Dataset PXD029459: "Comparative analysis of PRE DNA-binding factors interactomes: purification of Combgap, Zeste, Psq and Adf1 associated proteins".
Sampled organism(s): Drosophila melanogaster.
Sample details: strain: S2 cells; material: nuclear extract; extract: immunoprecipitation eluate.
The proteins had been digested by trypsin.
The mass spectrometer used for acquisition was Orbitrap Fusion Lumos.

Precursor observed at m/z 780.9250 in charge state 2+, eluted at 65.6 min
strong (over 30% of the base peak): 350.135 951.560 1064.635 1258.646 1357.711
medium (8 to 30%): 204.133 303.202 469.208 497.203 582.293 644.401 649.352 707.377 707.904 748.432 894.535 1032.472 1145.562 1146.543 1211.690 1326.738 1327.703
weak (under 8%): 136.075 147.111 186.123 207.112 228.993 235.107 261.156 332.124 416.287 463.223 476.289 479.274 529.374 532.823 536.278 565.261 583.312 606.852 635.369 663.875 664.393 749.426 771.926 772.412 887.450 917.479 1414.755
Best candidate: FSDFLGIHDLLVGK (0.99)
Molecular formula: C74H113N17O20
Calculated monoisotopic mass: 1559.8348 Da
Backbone bonds with an ion: 12 of 13
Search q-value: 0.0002
Measured neutral mass: 1559.835 Da
What each peak is: 147.111 [y1]; 186.123 [y2-H2O]; 204.133 [y2]; 207.112 [a2]; 235.107 [b2]; 303.202 [y3]; 332.124 [b3-H2O]; 350.135 [b3]; 416.287 [y4]; 469.208 [a4]; 476.289 [y9++]; 497.203 [b4]; 529.374 [y5]; 532.823 [y10++]; 644.401 [y6]; 663.875 [y12++]; 707.377 [y13++]; 771.926 [prec-H2O++]; 772.412 [prec-NH3++]; 894.535 [y8]; 951.560 [y9]; 1032.472 [b9]; 1064.635 [y10]; 1145.562 [b10]; 1258.646 [b11]; 1326.738 [y12]; 1357.711 [b12]; 1414.755 [b13]